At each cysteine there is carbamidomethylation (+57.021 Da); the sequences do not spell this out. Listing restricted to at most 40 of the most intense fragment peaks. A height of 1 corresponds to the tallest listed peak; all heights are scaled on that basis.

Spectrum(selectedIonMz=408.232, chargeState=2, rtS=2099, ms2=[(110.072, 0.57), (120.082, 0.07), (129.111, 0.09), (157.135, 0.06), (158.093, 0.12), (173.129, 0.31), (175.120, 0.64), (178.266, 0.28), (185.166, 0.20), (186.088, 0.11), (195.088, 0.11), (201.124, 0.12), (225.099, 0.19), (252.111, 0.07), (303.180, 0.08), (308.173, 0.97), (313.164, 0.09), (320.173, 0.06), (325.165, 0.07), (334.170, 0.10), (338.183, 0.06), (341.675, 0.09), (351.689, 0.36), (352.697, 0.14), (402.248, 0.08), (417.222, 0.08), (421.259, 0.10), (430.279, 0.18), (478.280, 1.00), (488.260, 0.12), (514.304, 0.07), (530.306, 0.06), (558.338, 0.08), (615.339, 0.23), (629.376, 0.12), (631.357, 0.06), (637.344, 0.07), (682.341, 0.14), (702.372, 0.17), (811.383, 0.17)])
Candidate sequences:
* LSHGFVR, probability 99%
PTMs: none; Elemental formula: C37H58N12O9; Cleavages seen: 5 of 6; From protein: Probable oxidoreductase protein (RHE_PC00092, Q2K1D7); Residues: 57-63; Neutral mass: 814.449 Da; Order not fixed by the main ion series: F5-V6
Identified fragments:
175.120: y1 +R
421.259: y3 +FV
478.280: y4 +G
615.339: y5 +H
308.173: y5++
702.372: y6 +S
351.689: y6++
201.124: b2 +LS
338.183: b3 +H
158.093: y1-NH3
320.173: b3-H2O
173.129: a2
195.088: internal HG
225.099: internal SH
110.072: imm(H)
120.082: imm(F)
Another precursor seems to contribute: LATQVAGR/2 at m/z 408.24, with y3 303.180, y4 402.248, y5 530.306, y6 631.357

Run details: The sample under study is from Rhizobium etli CFN 42. Experimental condition: strain: CFN42; material: bacteroids from root nodules; setting: symbiosis with Phaseolus vulgaris; time: 18 days post-inoculation. Digestion protease: trypsin. The fragmentation method was HCD, and the measurements were made on LTQ.